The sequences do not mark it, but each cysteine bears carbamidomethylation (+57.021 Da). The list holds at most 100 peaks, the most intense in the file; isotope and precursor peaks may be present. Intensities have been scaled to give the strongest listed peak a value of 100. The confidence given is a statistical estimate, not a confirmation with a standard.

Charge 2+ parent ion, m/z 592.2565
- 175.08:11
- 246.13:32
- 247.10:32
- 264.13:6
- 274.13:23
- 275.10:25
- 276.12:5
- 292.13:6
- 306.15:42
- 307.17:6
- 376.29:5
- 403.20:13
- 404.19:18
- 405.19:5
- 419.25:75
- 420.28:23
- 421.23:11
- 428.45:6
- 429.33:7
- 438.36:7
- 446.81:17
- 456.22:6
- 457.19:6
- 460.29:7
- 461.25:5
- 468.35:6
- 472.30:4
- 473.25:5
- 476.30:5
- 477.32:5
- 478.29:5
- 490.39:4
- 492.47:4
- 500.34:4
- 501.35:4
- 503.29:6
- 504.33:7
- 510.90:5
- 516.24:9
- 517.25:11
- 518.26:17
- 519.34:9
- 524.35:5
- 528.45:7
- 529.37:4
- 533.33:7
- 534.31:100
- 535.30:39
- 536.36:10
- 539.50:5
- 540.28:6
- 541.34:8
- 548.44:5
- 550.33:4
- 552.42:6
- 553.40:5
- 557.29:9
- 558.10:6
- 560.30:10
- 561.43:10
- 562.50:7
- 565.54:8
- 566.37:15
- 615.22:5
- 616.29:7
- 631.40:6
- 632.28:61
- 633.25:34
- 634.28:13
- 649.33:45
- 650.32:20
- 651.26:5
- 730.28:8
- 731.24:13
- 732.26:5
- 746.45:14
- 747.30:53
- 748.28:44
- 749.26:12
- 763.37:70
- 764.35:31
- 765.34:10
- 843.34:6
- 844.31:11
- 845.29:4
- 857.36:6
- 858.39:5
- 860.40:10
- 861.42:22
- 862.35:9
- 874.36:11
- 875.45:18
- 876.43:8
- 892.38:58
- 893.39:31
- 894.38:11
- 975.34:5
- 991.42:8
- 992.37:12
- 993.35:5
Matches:
1. QYENDDLMR, 0.85
2. QYENDDIMR, 0.15
Mods: none; Formula: C48H74N14O19S; Theoretical neutral mass: 1182.4975 Da; Bond coverage: 7 of 8; Stretches of unproven order: Q1-Y2
Peak assignments (best match): 175.08: y1, 264.13: a2, 274.13: b2-H2O, 275.10: b2-NH3, 292.13: b2, 306.15: y2, 403.20: b3-H2O, 404.19: b3-NH3, 405.19: b3-NH3 isotope, 419.25: y3, 420.28: y3 isotope, 421.23: b3, 446.81: y7²⁺, 516.24: y4-H2O, 517.25: b4-H2O or y4-NH3, 518.26: b4-NH3, 534.31: y4, 631.40: y5-H2O, 632.28: b5-H2O or y5-NH3, 649.33: y5, 747.30: b6-H2O, 763.37: y6, 764.35: y6 isotope, 860.40: b7-H2O, 861.42: b7-NH3, 862.35: b7-NH3 isotope, 874.36: y7-H2O, 892.38: y7, 893.39: y7 isotope, 991.42: b8-H2O, 992.37: b8-NH3, 993.35: b8-NH3 isotope

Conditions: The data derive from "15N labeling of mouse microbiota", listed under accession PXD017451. Conditions of this sample: organism: Mus musculus gut microbiota; material: stool; treatment: 15N-labelled diet; mixture: labelled sample plus unlabelled day 0 reference. The sample was digested using trypsin. Peptides were fragmented with CID and the spectra were recorded on LTQ Orbitrap Elite. MS2 resolution: low (0.5 m/z tolerance).